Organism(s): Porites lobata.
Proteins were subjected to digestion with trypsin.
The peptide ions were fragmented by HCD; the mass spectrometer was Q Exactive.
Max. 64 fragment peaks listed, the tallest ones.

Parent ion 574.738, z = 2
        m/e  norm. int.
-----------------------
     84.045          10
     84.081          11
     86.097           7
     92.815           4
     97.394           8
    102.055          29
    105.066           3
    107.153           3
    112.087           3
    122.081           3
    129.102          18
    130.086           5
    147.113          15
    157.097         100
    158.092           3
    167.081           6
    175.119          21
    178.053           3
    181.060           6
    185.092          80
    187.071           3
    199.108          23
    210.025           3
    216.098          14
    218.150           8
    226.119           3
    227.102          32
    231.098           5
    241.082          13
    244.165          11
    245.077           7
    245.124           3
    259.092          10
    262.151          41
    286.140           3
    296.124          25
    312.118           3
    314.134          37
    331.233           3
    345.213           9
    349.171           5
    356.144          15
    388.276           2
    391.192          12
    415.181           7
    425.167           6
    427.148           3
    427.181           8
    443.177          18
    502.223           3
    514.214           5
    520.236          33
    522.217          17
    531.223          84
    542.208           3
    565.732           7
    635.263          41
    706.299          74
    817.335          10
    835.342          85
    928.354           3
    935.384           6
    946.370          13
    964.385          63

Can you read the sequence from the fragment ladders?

Precursor record: m/z 574.738 | charge 2+ | neutral mass 1147.461 Da.

y ladder (C-terminus first), start = water + proton (19.018):
y1 175.119: +156.101 = R
y2 262.151: +87.032 = S
y3 391.192: +129.041 = E
y4 520.236: +129.044 = E
y5 635.263: +115.027 = D
y6 706.299: +71.036 = A
y7 835.342: +129.043 = E
y8 964.385: +129.043 = E
Final y -> MH+: 184.08 = a gap consistent with P + S

b ladder, starting at 1.007 for a proton, read from the N-terminus:
b2 185.092: +184.085 = a gap consistent with P + S
b3 314.134: +129.042 = E
b4 443.177: +129.043 = E
b5 514.214: +71.037 = A

What the steps support is <184.085>EEADEESR; they leave the rest open.

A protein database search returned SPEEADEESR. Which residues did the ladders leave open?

184.085 = SP (calculated 184.085)
Calculated mass 1147.463 Da; observed 1147.461 Da.

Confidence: very strong, 99%
Labelled peaks:
  175.119 y_1
  262.151 y_2
  391.192 y_3
  520.236 y_4
  635.263 y_5
  706.299 y_6
  835.342 y_7
  964.385 y_8
  531.223 y_9(2+)
  185.092 b_2
  314.134 b_3
  443.177 b_4
  514.214 b_5
  158.092 y_1-NH3
  245.124 y_2-NH3
  502.223 y_4-H2O
  817.335 y_7-H2O
  946.370 y_8-H2O
  522.217 y_9-H2O(2+)
  167.081 b_2-H2O
  296.124 b_3-H2O
  425.167 b_4-H2O
  157.097 a_2
  286.140 a_3
  415.181 a_4
  565.732 precursor-H2O(2+)
  187.071 int AD
  199.108 int PE-CO
  227.102 int PE
  231.098 int EE-CO
  241.082 int EE-H2O
  245.077 int DE
  259.092 int EE
  356.144 int PEE
  427.181 int PEEA
  542.208 int PEEAD
  84.045 imm. E-H2O
  102.055 imm. E
  112.087 imm. R-NH3